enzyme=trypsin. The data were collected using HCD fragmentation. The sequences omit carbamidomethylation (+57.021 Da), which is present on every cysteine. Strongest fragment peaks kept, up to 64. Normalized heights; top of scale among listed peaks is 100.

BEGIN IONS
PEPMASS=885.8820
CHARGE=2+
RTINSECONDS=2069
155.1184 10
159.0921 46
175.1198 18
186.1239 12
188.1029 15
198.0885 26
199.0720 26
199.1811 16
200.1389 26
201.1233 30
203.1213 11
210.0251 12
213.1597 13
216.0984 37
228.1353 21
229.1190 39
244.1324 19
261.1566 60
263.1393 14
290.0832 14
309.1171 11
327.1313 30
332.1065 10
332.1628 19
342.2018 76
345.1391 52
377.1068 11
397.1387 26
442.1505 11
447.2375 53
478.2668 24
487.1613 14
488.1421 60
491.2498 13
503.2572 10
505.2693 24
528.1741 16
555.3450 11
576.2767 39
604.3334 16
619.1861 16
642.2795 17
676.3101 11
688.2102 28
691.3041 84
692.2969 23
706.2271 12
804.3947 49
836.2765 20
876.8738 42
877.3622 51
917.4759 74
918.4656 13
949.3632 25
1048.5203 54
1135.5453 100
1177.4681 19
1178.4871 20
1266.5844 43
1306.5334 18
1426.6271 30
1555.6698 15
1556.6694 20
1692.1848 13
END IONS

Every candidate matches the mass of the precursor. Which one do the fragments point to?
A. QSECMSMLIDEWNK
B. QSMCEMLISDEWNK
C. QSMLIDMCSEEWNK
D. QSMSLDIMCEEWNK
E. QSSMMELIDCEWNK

The answer is A. Looking at matched b and y ions, we get 13 for A, 7 for B, 5 for C, 5 for D and 5 for E.

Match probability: 0.99
Annotated peaks:
y9 1135.55
y5 691.30
internal-LID 342.20
y7 917.48
y2 261.16
b4-NH3 488.14
y8 1048.52
y3 447.24
b3 345.14
precursor-NH3 2+ 877.36
y6 804.39
W immonium 159.09
y10 1266.58
precursor-H2O 2+ 876.87
y4 576.28
internal-ID 229.12
b2 216.10
b3-H2O 327.13
y11 1426.63
internal-ID-CO 201.12
b2-H2O 198.09
b2-NH3 199.07
b8-H2O 949.36
y12 isotope 1556.67
b7-H2O 836.28
b10-H2O 1177.47
y2-NH3 244.13
internal-SML 332.16
b11-H2O 1306.53
b5-NH3 619.19
a2 188.10
y12 1555.67
internal-EC 290.08
b4-H2O 487.16
b6-NH3 706.23